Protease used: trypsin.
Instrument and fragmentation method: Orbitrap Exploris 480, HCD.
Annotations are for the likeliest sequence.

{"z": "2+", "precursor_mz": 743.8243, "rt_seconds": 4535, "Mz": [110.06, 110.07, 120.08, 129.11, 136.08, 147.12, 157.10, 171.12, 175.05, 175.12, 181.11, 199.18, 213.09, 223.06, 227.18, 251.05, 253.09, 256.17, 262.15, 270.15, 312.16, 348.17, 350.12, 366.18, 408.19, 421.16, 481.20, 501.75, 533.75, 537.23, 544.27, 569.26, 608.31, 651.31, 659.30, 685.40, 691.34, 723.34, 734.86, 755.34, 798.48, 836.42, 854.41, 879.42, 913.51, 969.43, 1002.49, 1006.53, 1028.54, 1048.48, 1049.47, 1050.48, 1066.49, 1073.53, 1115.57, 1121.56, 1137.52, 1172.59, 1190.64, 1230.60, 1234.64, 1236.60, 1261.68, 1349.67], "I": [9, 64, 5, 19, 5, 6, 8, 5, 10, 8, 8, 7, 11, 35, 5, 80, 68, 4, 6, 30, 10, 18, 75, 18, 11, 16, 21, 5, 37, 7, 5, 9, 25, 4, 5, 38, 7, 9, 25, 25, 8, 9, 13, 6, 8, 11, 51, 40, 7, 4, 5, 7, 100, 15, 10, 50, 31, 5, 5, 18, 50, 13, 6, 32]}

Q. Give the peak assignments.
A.
408.19 y3 +NM[Oxidation]K
537.23 y4 +E
755.34 y6 +FA
854.41 y7 +V
969.43 y8 +D
1066.49 y9 +P
533.75 y9++
1137.52 y10 +A
569.26 y10++
1236.60 y11 +V
251.05 b2 +TC[Methylthio]
350.12 b3 +V
421.16 b4 +A
544.27 y5-CH4SO
691.34 y6-CH4SO
1002.49 y9-CH4SO
1048.48 y9-H2O
501.75 y9-CH4SO++
1073.53 y10-CH4SO
1172.59 y11-CH4SO
223.06 a2
312.16 internal PDV
659.30 internal PDVFAE
1049.47 y9-H2O iso1
1050.48 y9-H2O iso2

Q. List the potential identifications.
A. TC[Methylthio]VAPDVFAENM[Oxidation]K 0.99

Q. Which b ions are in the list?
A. b2, b3 and b4.